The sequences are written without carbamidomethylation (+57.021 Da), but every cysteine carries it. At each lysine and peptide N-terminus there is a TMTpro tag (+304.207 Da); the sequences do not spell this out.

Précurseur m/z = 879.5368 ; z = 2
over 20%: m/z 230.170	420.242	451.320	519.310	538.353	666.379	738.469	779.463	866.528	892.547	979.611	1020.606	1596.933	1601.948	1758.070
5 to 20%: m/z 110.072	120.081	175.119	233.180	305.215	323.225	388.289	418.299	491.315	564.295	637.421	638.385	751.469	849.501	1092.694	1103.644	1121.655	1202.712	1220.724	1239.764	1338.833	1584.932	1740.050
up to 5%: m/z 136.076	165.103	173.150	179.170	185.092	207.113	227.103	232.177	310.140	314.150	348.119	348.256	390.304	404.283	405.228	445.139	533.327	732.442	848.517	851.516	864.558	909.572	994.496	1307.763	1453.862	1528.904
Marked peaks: 451.320 (y1 +K), 538.353 (y2 +S), 637.421 (y3 +V), 738.469 (y4 +T), 866.528 (y5 +Q), 979.611 (y6 +I), 1092.694 (y7 +I), 1239.764 (y8 +F), 1338.833 (y9 +V), 420.242 (b1 +D), 519.310 (b2 +V), 666.379 (b3 +F), 779.463 (b4 +I), 892.547 (b5 +I), 1020.606 (b6 +Q), 1121.655 (b7 +T), 1220.724 (b8 +V), 1307.763 (b9 +S), 848.517 (y5-H2O), 849.501 (y5-NH3), 1103.644 (b7-H2O), 1202.712 (b8-H2O), 491.315 (a2), 638.385 (a3), 751.469 (a4), 864.558 (a5), 1758.070 (precursor), 120.081 (immonium F), 305.215 (intact tag)
Ranked matches: {"DVFIIQTVSK": "very strong"}
Modified residues: only the fixed ones; Formula: C69[13C]14H138N14[15N]4O22; Calculated mass: 1757.0584 Da; Bonds covered: 9 of 9; Protein: Phosphoribosyl pyrophosphate synthase-associated protein 2 (PRPSAP2, A0A9F2N7H4); Protein positions: 71-80; Protein's organism: Python bivittatus; Observed mass: 1757.059 Da; Residues whose order the peaks leave open: none

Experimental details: The analysed material came from Python bivittatus. The sample: material: heart ventricle tissue; mixed: pooled feeding timepoints (TMT multiplex). Cleavage enzyme: trypsin. The peptides were measured on Q Exactive HF-X. Fragment m/z values are singly charged equivalents where a charge could be assigned, and as recorded otherwise.